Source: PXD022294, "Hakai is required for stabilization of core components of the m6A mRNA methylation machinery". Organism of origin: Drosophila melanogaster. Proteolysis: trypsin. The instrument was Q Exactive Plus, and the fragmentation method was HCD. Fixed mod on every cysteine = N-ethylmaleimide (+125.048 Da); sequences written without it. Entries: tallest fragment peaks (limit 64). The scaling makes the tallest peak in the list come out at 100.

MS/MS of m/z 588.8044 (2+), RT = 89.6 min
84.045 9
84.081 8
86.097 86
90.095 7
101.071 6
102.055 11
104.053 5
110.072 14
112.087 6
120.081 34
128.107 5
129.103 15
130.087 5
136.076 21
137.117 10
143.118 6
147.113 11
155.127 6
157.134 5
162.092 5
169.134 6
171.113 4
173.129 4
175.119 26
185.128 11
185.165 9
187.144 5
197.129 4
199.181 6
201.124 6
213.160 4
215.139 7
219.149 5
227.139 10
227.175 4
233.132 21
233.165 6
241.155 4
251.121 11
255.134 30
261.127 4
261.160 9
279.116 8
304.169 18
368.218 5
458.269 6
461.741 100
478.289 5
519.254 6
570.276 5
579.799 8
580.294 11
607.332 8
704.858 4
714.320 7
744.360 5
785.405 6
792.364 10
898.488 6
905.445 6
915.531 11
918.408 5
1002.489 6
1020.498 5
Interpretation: (+26)-LDISDEFRR
Estimated probability: 0.85
PTMs: an acetaldehyde adduct on the N-terminus | Precursor error: +0.6 ppm | Bonds covered: 6 of 8 | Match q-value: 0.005 | Source protein: AT21416p (Past1, Q8T8W3) | Protein positions: 197-205 | Precursor neutral mass: 1175.594 Da | Order not shown by the fragments: S4-D5, F7-R8
Fragment annotation: Imm-E-H2O = 84.045, Imm-L/I = 86.097, Imm-E = 102.055, Imm-R-NH3 = 112.087, Imm-F = 120.081, int(IS-CO) = 173.129, y1 = 175.119, int(IS) = 201.124, a2 = 227.139, b2 = 255.134, y4^2 = 304.169, b3 = 368.218, y7^2 = 461.741, y3 = 478.289, y8^2 = 519.254, b5 = 570.276, parent-H2O^2 = 579.799, parent-NH3^2 = 580.294, y4 = 607.332, y6-NH3 = 792.364, y7-NH3 = 905.445, b8 = 1002.489